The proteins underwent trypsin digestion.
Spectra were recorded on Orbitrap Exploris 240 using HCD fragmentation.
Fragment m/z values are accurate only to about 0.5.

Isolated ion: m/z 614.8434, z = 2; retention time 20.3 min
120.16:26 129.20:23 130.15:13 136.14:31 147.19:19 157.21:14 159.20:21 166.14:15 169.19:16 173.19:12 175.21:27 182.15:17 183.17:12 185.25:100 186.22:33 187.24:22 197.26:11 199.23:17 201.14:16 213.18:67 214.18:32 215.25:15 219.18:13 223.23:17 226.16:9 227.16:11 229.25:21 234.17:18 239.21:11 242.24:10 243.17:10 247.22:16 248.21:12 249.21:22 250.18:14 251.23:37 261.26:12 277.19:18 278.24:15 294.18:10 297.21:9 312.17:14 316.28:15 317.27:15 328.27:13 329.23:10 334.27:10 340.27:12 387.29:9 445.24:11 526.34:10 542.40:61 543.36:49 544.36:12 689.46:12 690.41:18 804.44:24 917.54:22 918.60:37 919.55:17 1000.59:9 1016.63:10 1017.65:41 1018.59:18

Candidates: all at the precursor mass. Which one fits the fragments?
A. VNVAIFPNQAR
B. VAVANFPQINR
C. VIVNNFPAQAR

C; VIVNNFPAQAR. Totals of matched b and y ions: 2 for A, 2 for B and 8 for C.

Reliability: 0.99
Ion assignments: 185.25 a2; 213.18 b2; 542.40 y5; 175.21 y1; 120.16 immonium F; 917.54 y8; 229.25 y2-NH3; 312.17 b3; 157.21 y1-H2O; 689.46 y6; 445.24 y4; 1016.63 y9; 294.18 b3-H2O